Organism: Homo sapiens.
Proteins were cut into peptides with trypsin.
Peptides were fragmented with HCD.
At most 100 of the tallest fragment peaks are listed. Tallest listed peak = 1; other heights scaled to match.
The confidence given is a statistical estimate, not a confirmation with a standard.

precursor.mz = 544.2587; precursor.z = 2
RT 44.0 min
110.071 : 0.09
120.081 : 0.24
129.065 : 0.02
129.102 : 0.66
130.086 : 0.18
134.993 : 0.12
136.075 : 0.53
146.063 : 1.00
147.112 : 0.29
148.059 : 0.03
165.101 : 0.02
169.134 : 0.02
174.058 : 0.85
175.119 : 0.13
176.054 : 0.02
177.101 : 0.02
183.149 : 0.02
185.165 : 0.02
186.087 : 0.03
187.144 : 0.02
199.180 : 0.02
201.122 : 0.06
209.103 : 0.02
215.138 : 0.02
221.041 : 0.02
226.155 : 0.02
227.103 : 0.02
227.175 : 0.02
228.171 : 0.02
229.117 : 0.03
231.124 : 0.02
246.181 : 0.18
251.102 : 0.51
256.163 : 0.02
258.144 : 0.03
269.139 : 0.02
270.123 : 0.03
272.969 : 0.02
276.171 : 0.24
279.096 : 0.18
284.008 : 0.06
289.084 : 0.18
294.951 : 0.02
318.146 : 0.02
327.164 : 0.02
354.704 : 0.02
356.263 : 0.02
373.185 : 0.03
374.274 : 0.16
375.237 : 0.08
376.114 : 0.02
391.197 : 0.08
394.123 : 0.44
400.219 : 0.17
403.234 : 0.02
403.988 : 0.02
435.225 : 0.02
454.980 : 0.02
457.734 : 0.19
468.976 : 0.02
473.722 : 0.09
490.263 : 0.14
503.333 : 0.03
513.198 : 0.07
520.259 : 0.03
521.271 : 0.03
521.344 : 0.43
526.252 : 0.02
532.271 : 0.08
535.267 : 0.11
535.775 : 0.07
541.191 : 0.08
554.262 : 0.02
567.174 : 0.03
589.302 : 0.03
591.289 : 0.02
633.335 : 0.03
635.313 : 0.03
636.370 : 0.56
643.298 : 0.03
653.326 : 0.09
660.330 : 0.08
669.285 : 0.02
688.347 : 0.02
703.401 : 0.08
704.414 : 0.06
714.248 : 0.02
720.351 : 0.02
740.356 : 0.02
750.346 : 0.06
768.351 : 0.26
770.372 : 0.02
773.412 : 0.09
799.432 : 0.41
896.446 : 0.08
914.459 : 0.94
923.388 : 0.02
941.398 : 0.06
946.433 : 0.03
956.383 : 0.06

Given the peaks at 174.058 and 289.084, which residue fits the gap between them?
The step is 115.026; aspartate (D) has residue mass 115.027 and matches it.

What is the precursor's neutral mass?
The value is 1086.503 Da, the product of (m/z − 1.00728) and 2.

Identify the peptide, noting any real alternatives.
{"(ac)-MDYDFKVK": "confident, 99%"}

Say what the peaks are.
F immonium (120.081) | y1-18 (129.102) | y1-17 (130.086) | Y immonium (136.075) | a1 (146.063) | y1 (147.112) | b1 (174.058) | y2-18 (228.171) | y2 (246.181) | internal DY-28 (251.102) | internal FK (276.171) | internal DY (279.096) | b2 (289.084) | y3-18 (356.263) | y3 (374.274) | internal FKV (375.237) | internal DFK (391.197) | internal DYD (394.123) | y6^2 (400.219) | y7^2 (457.734) | internal DFKV (490.263) | y4-18 (503.333) | y4 (521.344) | internal DYDF (541.191) | internal YDFK (554.262) | b4 (567.174) | y5 (636.370) | b5 (714.248) | y6 (799.432) | y7-18 (896.446) | y7 (914.459) | b7-18 (923.388) | b7 (941.398)